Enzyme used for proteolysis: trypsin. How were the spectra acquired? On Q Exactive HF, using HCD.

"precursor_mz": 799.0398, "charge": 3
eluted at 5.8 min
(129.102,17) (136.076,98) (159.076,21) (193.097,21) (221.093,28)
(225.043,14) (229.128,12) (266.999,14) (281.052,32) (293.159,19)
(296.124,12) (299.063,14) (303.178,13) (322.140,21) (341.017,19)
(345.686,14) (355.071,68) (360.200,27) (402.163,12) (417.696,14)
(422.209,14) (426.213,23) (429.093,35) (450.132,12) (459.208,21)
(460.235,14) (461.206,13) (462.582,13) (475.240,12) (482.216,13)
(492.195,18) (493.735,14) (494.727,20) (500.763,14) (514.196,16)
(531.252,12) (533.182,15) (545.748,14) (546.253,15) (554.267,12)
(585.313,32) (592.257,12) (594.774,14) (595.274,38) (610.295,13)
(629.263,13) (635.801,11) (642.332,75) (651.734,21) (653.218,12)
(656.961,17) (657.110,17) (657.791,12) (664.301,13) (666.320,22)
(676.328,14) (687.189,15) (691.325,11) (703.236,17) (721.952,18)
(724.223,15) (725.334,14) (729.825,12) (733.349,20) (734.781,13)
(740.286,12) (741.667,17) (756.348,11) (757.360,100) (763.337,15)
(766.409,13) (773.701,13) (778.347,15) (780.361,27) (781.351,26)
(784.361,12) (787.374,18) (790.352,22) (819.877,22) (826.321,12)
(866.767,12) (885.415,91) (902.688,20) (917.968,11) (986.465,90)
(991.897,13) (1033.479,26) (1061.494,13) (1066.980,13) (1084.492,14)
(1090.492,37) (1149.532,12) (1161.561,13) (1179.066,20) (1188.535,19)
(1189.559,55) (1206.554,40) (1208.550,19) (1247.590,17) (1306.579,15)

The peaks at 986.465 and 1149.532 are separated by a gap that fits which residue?
The difference is 163.067, which corresponds to tyrosine (Y), residue mass 163.063.

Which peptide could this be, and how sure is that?
1) GAVGYRGDQGEVGYTGADGPQGQR (confidence 99%)

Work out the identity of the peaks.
[(757.360, "y7+"), (136.076, "imm Y"), (885.415, "y9+"), (986.465, "y10+"), (642.332, "y6+"), (1189.559, "b12+"), (1206.554, "y12+"), (1090.492, "b11+"), (585.313, "y5+"), (360.200, "y3+"), (819.877, "b17++"), (322.140, "internal GYT"), (293.159, "y5++"), (1188.535, "y12-H2O+"), (546.253, "b11++ isotope"), (545.748, "b11++"), (594.774, "y12-H2O++"), (493.735, "y10++"), (1084.492, "y21++"), (303.178, "y2+"), (1161.561, "a12+"), (784.361, "b16++"), (1149.532, "y11+"), (756.348, "y22+++")]